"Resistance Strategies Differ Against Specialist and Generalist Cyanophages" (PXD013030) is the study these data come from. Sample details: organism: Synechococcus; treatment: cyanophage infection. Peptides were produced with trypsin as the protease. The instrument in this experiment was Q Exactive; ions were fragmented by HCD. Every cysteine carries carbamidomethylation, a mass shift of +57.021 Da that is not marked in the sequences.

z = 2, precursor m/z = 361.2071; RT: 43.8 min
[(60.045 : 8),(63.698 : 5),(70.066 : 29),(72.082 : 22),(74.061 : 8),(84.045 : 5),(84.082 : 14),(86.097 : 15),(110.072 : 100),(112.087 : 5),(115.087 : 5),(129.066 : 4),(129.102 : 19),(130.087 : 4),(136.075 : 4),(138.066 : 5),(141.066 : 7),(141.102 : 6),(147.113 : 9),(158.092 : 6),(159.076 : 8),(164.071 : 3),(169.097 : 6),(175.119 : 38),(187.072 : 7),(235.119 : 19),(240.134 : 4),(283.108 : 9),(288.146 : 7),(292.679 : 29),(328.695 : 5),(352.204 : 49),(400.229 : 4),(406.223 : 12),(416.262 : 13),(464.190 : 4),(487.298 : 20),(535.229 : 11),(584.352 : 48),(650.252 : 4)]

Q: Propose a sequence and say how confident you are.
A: {"HPAAAVR": "90%"}

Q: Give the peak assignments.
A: 70.066: immonium P | 72.082: immonium V | 110.072: immonium H | 112.087: immonium R-NH3 | 141.102: int(PA-CO) | 158.092: y1-NH3 | 169.097: int(PA) | 175.119: y1 | 235.119: b2 | 240.134: int(PAA) | 288.146: b3-H2O | 292.679: y6 2+ | 352.204: precursor-H2O 2+ | 416.262: y4 | 487.298: y5 | 584.352: y6